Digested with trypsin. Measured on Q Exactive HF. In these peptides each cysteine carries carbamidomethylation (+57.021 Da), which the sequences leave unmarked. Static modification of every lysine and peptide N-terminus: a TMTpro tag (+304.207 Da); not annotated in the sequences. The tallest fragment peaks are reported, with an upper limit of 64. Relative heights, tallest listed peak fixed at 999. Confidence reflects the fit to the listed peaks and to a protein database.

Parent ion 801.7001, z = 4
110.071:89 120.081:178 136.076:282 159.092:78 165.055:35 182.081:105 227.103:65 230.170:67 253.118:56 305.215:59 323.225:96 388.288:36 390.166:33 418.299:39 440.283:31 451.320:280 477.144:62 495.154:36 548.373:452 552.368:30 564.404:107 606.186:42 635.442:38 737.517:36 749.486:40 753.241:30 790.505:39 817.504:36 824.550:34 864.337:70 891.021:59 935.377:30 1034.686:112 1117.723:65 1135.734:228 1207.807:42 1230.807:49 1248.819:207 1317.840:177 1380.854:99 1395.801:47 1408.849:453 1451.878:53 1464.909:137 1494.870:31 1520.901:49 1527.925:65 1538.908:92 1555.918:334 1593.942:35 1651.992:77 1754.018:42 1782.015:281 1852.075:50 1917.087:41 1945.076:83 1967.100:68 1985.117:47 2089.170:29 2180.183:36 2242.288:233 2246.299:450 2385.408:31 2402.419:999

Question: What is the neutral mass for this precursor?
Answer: The m/z less the proton mass (1.00728), all multiplied by 4, is 3202.771 Da.

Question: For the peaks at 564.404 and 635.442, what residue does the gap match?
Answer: The separation is 71.038, consistent with alanine (A) at residue mass 71.037.

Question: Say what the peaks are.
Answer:
- 120.081: imm F
- 159.092: imm W
- 305.215: whole tag
- 451.320: y1
- 564.404: y2
- 635.442: y3
- 737.517: b1
- 749.486: y4
- 891.021: b10^2
- 1207.807: b5
- 1451.878: b7
- 1520.901: b8-H2O
- 1538.908: b8
- 1651.992: b9
- 1852.075: b11
- 1967.100: b12
- 2180.183: b15-H2O

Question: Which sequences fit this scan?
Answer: KFPLLEDSLEADSGSAWNAIK (prob. 0.99)

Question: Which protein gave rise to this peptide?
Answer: E3 ubiquitin-protein ligase E3D (Ube3d, Q3T1H6), residues 283 to 303.

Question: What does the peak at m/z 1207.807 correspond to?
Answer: Peak m/z 1207.807 -> b5: the first 5 residues (KFPLL), charge 1+.

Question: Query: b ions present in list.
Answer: b1, b5, b7, b8, b9, b10, b11 and b12.